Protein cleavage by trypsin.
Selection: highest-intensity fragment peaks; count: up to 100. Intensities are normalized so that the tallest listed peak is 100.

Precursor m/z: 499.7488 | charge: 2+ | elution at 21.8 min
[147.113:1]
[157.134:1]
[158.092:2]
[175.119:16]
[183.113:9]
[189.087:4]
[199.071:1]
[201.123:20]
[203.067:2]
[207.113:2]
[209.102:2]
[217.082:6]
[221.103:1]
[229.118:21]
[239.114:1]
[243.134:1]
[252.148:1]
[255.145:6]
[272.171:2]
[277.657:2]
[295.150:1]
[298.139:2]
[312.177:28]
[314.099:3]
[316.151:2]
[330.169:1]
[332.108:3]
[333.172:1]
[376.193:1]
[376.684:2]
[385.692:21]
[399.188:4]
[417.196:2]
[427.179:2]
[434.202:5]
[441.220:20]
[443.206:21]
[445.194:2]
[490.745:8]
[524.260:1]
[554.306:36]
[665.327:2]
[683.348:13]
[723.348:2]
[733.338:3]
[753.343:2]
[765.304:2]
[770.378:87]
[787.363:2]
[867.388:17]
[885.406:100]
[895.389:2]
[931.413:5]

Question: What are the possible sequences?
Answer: IDSELEHR - 0.99

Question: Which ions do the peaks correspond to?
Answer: y1-NH3 (158.092); y1 (175.119); int SE-CO (189.087); int SE-H2O (199.071); a2 (201.123); int DS (203.067); int SE (217.082); b2 (229.118); int EL (243.134); y4++ (277.657); y2-NH3 (295.150); b3-H2O (298.139); y2 (312.177); int DSE-H2O (314.099); b3 (316.151); int SEL (330.169); int DSE (332.108); y5-H2O++ (333.172); y6-H2O++ (376.684); y6++ (385.692); a4 (417.196); b4-H2O (427.179); y7-H2O++ (434.202); y3 (441.220); y7++ (443.206); b4 (445.194); precursor-H2O++ (490.745); y4 (554.306); y5 (683.348); y6 (770.378); y7-H2O (867.388); y7 (885.406)